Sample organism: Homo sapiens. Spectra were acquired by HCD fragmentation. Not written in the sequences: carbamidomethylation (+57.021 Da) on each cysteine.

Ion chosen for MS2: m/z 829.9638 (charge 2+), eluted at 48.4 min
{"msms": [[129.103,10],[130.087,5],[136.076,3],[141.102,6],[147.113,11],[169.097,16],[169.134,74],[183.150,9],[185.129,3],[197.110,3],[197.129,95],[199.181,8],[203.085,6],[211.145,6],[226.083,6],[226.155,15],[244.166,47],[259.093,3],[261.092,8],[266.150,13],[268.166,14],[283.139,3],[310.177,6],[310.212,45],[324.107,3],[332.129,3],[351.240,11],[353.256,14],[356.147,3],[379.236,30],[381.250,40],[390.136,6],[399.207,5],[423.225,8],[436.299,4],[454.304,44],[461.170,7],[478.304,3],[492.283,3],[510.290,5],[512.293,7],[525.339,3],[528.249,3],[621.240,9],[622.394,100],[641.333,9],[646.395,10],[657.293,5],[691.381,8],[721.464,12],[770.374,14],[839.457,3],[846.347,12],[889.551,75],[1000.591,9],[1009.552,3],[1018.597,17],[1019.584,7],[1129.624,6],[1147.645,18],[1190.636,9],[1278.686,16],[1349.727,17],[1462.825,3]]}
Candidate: PVIAMEEPAVPAPLPK 99%
Modified residues: none | Chemical formula: C77H127N17O21S | Calculated monoisotopic mass: 1657.9113 Da | Precursor mass error: +1.0 ppm | Share of listed intensity explained: 85% | Bonds covered: 12 of 15 | From protein: Hematopoietic lineage cell-specific protein (HCLS1, P14317) | Protein positions: 281-296 | Taxon: Homo sapiens
Peak identities:
y1-H2O: 129.103
y1-NH3: 130.087
internal PA-CO: 141.102
y1: 147.113
internal PA: 169.097
a2: 169.134
internal PL-CO: 183.150
internal IA: 185.129
b2: 197.129
internal AM: 203.085
internal PL: 211.145
y2-H2O: 226.155
y2: 244.166
internal EE: 259.093
internal ME: 261.092
internal PAP: 266.150
internal PAV: 268.166
b3: 310.212
internal AME: 332.129
a4: 353.256
internal EEP: 356.147
internal PAPL: 379.236
b4: 381.250
internal MEE: 390.136
y4: 454.304
internal AMEE: 461.170
b5: 512.293
y5: 525.339
y6: 622.394
b6: 641.333
y7: 721.464
b7: 770.374
y9: 889.551
y10-H2O: 1000.591
y10: 1018.597
y11-H2O: 1129.624
y11: 1147.645
y12: 1278.686
y13: 1349.727